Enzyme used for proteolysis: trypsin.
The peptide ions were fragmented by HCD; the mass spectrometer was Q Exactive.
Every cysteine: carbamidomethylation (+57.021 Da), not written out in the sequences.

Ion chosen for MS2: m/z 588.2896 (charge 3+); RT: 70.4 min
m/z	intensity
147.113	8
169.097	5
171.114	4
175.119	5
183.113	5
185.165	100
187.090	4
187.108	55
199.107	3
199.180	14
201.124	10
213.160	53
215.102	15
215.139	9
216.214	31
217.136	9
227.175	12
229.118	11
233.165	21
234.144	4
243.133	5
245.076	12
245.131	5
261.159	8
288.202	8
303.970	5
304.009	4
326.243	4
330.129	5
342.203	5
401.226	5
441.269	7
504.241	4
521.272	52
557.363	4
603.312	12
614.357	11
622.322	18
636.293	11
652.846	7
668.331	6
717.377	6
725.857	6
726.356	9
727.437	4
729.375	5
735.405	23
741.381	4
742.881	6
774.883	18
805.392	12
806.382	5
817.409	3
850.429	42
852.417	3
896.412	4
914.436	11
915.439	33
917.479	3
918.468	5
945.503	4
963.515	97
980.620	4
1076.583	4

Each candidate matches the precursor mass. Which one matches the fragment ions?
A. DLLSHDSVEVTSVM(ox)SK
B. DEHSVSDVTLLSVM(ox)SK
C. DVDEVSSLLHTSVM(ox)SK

Best fit: C
Ion types: b and y; matched: 5 for A, 3 for B and 10 for C.

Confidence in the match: confident
Annotation: y1 = 147.113, a2 = 187.108, b2 = 215.102, y2 = 234.144, b3 = 330.129, y11^2+ = 603.312, y12^2+ = 652.846, y6 = 668.331, y14-CH4SO^2+ = 742.881, y14^2+ = 774.883, y7 = 805.392, y8 = 918.468
Likely co-fragmented peptide: VILDLTPNYK/2 at m/z 588.34, with b2 = 213.160, b3 = 326.243, b4 = 441.269, y4 = 521.272, y5 = 622.322, y6 = 735.405, y7 = 850.429, y8 = 963.515